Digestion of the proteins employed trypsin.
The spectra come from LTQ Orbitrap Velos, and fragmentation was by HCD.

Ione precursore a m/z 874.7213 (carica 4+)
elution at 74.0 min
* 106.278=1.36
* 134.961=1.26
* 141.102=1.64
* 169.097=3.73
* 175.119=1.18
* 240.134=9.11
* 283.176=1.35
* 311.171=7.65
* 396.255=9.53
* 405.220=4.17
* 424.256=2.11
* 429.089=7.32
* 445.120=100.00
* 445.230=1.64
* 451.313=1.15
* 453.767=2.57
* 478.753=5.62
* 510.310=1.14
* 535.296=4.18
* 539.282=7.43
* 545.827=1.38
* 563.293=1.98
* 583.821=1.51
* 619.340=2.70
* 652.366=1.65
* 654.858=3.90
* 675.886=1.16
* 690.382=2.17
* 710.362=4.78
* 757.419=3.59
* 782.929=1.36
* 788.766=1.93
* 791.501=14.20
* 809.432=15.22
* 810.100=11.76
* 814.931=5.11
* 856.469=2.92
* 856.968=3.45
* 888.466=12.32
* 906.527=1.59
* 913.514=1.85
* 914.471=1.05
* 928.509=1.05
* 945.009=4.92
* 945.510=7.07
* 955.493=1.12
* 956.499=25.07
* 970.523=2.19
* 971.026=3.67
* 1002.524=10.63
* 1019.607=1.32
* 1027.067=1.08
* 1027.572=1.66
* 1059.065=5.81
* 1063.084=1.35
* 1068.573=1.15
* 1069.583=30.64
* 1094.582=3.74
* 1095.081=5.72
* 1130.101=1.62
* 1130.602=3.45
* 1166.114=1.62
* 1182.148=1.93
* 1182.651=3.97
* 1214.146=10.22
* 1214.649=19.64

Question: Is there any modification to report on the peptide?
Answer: Yes, this peptide has an iTRAQ 8-plex tag on the N-terminus, oxidation on M17 and an iTRAQ 8-plex tag on K24.

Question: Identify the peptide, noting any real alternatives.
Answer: (itraq8)-EEFVFIPAAALDLFDYM(ox)LALDPSK(itraq8)R - 0.99

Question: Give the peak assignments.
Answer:
- b6, 1069.583
- b5, 956.499
- y19 2+ isotope, 1214.649
- b4, 809.432
- y4, 791.501
- y12 2+, 888.466
- y14 2+, 1002.524
- y19 2+, 1214.146
- y4 2+, 396.255
- PAA internal, 240.134
- PAAA internal, 311.171
- PAAALD internal, 539.282
- y13 2+ isotope, 945.510
- y15 2+, 1059.065
- y16 2+ isotope, 1095.081
- y11 2+, 814.931
- y13 2+, 945.009
- b3, 710.362
- a2, 535.296
- y19-CH4SO 2+ isotope, 1182.651
- y16 2+, 1094.582
- PA internal, 169.097
- y14-CH4SO 2+ isotope, 971.026
- y10 2+, 757.419
- y12-CH4SO 2+ isotope, 856.968
- y17 2+ isotope, 1130.602
- y12-CH4SO 2+, 856.469
- y5 2+, 453.767
- y14-CH4SO 2+, 970.523
- PAAAL internal, 424.256
- b2, 563.293
- y19-CH4SO 2+, 1182.148
- y15-CH4SO 2+ isotope, 1027.572
- PA-CO internal, 141.102
- y17 2+, 1130.101
- y5, 906.527
- y7 2+, 545.827
- y11-CH4SO 2+, 782.929
- y6, 1019.607
- y1, 175.119
- y9 2+, 675.886
- y6 2+, 510.310
- y15-CH4SO 2+, 1027.067
- a5, 928.509

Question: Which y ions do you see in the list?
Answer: y1, y4, y5, y6, y7, y9, y10, y11, y12, y13, y14, y15, y16, y17 and y19.

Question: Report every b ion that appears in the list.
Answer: b2, b3, b4, b5 and b6.

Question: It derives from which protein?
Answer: Cyclin-dependent kinase 13 (Cdk13, A0A8I6AEX0, Rattus norvegicus), residues 962 to 986; the same sequence is also encoded elsewhere (other genes: 1).